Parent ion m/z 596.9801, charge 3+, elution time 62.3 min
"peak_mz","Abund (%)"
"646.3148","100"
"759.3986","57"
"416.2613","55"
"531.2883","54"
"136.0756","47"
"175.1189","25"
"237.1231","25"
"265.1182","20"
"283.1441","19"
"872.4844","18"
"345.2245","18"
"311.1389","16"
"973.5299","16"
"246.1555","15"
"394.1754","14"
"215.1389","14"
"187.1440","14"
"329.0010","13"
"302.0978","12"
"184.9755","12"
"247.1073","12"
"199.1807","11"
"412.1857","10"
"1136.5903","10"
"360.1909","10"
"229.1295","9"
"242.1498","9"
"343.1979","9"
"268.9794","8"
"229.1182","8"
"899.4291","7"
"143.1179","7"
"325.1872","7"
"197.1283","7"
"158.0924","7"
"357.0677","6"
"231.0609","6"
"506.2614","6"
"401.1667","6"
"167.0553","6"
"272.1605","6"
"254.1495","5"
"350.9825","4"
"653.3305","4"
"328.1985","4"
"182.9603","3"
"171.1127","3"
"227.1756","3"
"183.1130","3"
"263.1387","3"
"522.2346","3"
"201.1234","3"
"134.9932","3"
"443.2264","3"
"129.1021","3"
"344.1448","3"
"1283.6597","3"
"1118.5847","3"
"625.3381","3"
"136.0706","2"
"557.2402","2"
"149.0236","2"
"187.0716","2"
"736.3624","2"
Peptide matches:
1) AGITYFYTLIDDAVAR - 99%
Modifications: none | Error: +5.1 ppm | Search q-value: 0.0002 | Observed mass: 1787.918 Da
Fragment annotation: 175.1189 [y1 +R], 246.1555 [y2 +A], 345.2245 [y3 +V], 416.2613 [y4 +A], 531.2883 [y5 +D], 646.3148 [y6 +D], 759.3986 [y7 +I], 872.4844 [y8 +L], 973.5299 [y9 +T], 1136.5903 [y10 +Y], 1283.6597 [y11 +F], 242.1498 [b3 +AGI], 343.1979 [b4 +T], 506.2614 [b5 +Y], 653.3305 [b6 +F], 158.0924 [y1-NH3], 229.1295 [y2-NH3], 328.1985 [y3-NH3], 1118.5847 [y10-H2O], 325.1872 [b4-H2O], 899.4291 [b8-H2O], 625.3381 [a6], 143.1179 [GI-CO internal], 171.1127 [GI internal], 187.0716 [DA internal], 187.1440 [IT-CO internal], 197.1283 [IT-H2O internal], 199.1807 [LI-CO internal], 201.1234 [ID-CO internal], 215.1389 [IT internal], 227.1756 [LI internal], 229.1182 [ID internal], 231.0609 [DD internal], 237.1231 [TY-CO internal], 247.1073 [TY-H2O internal], 254.1495 [GIT-H2O internal], 265.1182 [TY internal], 272.1605 [GIT internal], 283.1441 [YF-CO internal], 302.0978 [DDA internal], 311.1389 [YF internal], 344.1448 [IDD internal], 394.1754 [TYF-H2O internal], 401.1667 [DDAV internal], 412.1857 [TYF internal], 136.0756 [Y immonium]

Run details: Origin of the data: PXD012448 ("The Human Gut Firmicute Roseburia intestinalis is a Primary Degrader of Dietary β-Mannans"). Source organism: Roseburia intestinalis L1-82. Sample conditions: strain: L1-82; genome: PRJNA30005; medium: YCFA with 0.5% acetylated galactoglucomannan; time: mid-exponential phase. For digestion, trypsin was used. Instrument and fragmentation method: Q Exactive, HCD.